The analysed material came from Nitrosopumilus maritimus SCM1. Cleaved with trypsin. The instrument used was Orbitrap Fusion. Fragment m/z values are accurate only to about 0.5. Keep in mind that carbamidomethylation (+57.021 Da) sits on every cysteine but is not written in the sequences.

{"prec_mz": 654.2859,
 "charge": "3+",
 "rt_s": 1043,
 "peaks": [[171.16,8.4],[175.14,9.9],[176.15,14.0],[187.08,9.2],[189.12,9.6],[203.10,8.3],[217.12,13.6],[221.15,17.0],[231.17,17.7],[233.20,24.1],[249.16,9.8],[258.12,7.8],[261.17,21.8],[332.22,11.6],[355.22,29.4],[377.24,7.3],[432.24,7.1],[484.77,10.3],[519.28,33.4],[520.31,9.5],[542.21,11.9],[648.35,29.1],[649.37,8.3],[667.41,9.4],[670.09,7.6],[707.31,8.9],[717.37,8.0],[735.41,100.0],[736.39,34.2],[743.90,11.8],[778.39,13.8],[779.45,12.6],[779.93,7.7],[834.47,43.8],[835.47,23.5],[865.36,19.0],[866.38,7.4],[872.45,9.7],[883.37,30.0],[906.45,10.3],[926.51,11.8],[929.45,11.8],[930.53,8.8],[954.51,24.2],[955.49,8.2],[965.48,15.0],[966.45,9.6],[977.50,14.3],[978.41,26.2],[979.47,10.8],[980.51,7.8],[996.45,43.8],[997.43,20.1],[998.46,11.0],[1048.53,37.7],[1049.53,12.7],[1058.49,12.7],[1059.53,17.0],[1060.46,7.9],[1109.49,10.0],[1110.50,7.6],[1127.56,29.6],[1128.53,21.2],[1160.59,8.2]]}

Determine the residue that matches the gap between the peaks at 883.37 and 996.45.
The distance between the peaks is 113.08, which fits the residue mass of leucine or isoleucine (L/I), 113.08.

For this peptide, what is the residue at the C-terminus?
R, that is, arginine.

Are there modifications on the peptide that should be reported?
None to report.

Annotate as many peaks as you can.
175.14	y1
432.24	y3
519.28	y4
648.35	y5
735.41	y6
834.47	y7
965.48	y8
217.12	b2
542.21	b5
883.37	b8
996.45	b9
1127.56	b10
717.37	y6-H2O
865.36	b8-H2O
978.41	b9-H2O
1109.49	b10-H2O
189.12	a2
377.24	a4
520.31	y4 13C
649.37	y5 13C
736.39	y6 13C
835.47	y7 13C
866.38	b8-H2O 13C
966.45	y8 13C
979.47	b9-H2O 13C
997.43	b9 13C
1110.50	b10-H2O 13C
1128.53	b10 13C

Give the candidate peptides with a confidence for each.
ESGMHPDEIMVSESQER (prob. 99%)

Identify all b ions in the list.
b2, b5, b8, b9 and b10.

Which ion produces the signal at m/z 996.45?
m/z 996.45: b9, the first 9 residues (ESGMHPDEI), charge 1+.

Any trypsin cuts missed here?
It has none.

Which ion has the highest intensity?
The peak at m/z 735.41 comes from y6, that is, the last 6 residues (SESQER), charge 1+.